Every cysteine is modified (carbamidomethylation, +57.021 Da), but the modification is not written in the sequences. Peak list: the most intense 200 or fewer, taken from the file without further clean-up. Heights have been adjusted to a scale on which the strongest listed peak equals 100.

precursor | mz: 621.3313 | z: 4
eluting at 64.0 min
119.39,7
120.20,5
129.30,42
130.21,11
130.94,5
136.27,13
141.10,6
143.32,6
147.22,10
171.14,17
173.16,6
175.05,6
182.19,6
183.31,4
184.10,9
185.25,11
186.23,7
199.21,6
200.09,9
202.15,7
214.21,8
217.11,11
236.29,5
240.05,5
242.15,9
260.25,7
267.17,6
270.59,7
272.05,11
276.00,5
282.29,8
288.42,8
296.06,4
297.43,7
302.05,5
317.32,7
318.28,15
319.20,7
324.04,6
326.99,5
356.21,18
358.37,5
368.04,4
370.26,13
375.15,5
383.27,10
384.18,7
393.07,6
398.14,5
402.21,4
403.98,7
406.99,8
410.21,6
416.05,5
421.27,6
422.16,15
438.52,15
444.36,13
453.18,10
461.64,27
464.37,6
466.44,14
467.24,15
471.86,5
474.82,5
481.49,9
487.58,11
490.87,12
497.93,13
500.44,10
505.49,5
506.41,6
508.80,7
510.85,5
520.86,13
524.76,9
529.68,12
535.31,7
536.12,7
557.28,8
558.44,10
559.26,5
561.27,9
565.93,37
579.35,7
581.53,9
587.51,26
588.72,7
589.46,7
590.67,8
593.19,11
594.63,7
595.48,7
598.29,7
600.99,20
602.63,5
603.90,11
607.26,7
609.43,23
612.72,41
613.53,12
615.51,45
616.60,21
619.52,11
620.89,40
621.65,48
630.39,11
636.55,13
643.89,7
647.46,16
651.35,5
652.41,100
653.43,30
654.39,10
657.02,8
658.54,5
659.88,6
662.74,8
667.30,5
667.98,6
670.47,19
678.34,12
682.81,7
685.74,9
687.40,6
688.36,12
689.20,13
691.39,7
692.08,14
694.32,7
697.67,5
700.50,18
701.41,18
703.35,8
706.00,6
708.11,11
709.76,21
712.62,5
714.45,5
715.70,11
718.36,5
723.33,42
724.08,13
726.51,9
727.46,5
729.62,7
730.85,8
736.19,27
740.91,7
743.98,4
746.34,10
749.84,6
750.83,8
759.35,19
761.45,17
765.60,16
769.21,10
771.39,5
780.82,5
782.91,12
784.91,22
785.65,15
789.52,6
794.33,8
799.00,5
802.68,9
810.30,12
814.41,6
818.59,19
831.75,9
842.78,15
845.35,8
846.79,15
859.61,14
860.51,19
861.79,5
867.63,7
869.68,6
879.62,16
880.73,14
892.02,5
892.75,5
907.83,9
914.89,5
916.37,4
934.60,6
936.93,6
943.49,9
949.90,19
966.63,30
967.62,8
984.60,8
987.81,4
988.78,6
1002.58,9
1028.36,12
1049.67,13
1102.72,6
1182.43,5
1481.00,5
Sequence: KLKPEEYQGGVTSVSNLGMFGIK
Certainty: confident, 99%
Modified residues: none
Monoisotopic mass: 2481.2937 Da
Precursor error: +0.9 ppm
Observed mass: 2481.296 Da
Residues the ladder does not order: K1-L2, E5-G10, T12-S13, G18-M19
Marked peaks: 652.41 is y6; 615.51 is b11 2+; 565.93 is b10 2+; 653.43 is y6 13C; 966.63 is y9; 709.76 is b13 2+; 765.60 is y7; 879.62 is y8 or y17 2+; 467.24 is b4; 859.61 is b16 2+; 136.27 is imm. Y; 370.26 is b3; 147.22 is y1; 802.68 is b15 2+; 242.15 is b2; 967.62 is y9 13C; 214.21 is a2; 317.32 is y3; 260.25 is y2; 464.37 is y4

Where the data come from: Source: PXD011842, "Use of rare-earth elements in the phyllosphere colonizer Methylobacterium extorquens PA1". Organism: Methylorubrum extorquens PA1. The study examines how rare-earth elements such as La3+ regulate methanol dehydrogenases and other proteins in the phyllosphere bacterium Methylobacterium extorquens PA1. Proteomes of bacteria recovered from Arabidopsis thaliana leaves (in planta) were compared with those of bacteria grown on plates, and La3+-regulated proteins were identified in defined media. Cells lysed in 8 M urea by sonication, reduced with TCEP, alkylated with iodoacetamide, trypsin-digested, C18-desalted; nanoLC on a 50 cm EASY-Spray C18 column, Orbitrap Fusion DDA top-speed with HCD and ion-trap MS2. Sample details: strain: PA1; material: bacterial cells; setting: in planta (Arabidopsis thaliana phyllosphere). Proteins were proteolysed with trypsin. Spectra were acquired by HCD fragmentation; the instrument was Orbitrap Fusion. Fragment masses are of low resolution, good to about 0.5 m/z.